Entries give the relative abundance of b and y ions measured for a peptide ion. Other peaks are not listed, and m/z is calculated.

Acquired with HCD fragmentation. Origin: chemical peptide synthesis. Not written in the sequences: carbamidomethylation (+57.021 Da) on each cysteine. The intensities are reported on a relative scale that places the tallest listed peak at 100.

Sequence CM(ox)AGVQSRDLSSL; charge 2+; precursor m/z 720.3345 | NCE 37
1279.631 / 1% y12
1132.596 / 100% y11
1061.559 / 78% y10
1021.419 / 5% b9
1004.537 / 19% y9
905.469 / 44% y8
777.410 / 30% y7
690.378 / 8% y6
535.200 / 5% b5
511.213 / 11% b9++
436.132 / 19% b4
379.110 / 19% b3
308.073 / 68% b2
306.166 / 2% y3
219.134 / 23% y2
132.102 / 14% y1

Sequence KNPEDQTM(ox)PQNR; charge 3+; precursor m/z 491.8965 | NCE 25
960.409 / 5% b8
813.374 / 10% b7
762.356 / 4% y6
712.326 / 10% b6
673.294 / 1% y11++
661.309 / 12% y5
616.272 / 3% y10++
584.267 / 9% b5
514.273 / 100% y4
480.708 / 5% b8++
469.241 / 3% b4
417.220 / 3% y3
407.190 / 6% b7++
381.682 / 4% y6++
356.667 / 2% b6++
331.158 / 7% y5++
292.637 / 1% b5++
289.162 / 2% y2
257.640 / 22% y4++
243.145 / 3% b2
175.119 / 1% y1

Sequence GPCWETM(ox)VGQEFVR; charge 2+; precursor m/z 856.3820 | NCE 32
1557.682 / 14% y12
1397.652 / 28% y11
1211.573 / 54% y10
1082.530 / 56% y9
981.482 / 23% y8
834.447 / 48% y7
735.378 / 87% y6
678.357 / 16% y5
550.298 / 20% y4
421.256 / 24% y3
315.112 / 100% b3
175.119 / 26% y1
155.081 / 31% b2